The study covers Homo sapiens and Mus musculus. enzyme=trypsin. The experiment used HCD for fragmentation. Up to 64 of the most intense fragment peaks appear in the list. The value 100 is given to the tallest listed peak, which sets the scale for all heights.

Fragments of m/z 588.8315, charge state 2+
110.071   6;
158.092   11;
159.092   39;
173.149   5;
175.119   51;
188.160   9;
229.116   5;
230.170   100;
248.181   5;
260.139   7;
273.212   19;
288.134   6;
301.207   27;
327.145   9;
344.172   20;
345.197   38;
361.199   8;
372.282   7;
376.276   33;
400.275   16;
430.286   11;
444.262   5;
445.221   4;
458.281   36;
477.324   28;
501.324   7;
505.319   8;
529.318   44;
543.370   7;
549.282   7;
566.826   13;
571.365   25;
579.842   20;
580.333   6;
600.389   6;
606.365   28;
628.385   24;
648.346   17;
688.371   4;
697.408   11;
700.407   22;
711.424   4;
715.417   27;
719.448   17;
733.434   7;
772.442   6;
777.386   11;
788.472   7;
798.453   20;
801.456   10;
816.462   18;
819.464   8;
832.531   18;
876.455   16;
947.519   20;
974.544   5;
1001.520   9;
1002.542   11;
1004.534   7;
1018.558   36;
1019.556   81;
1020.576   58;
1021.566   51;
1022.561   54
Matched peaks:
230.170 tag ion
175.119 y1
529.318 b3
159.092 imm(W)
715.417 b5
301.207 b1
628.385 b4
344.172 y2-NH3
798.453 b6-H2O
273.212 a1
816.462 b6
648.346 y5
400.275 b2
876.455 y7
1002.542 b7
697.408 b5-H2O
777.386 y6
158.092 y1-NH3
361.199 y2
372.282 a2
788.472 a6
501.324 a3
549.282 y4
600.389 a4
974.544 a7
445.221 y3-NH3
Possible sequences:
#1 [TMT6plex]-AVEVSTWR | secure
Mods: a TMT 6/10/11-plex tag on the N-terminus
Formula: C50[13C]4H86N13[15N]O15
Bonds covered: 7 of 7
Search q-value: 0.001
Peptide ends: one end was not made by the enzyme
Residues whose order the peaks leave open: none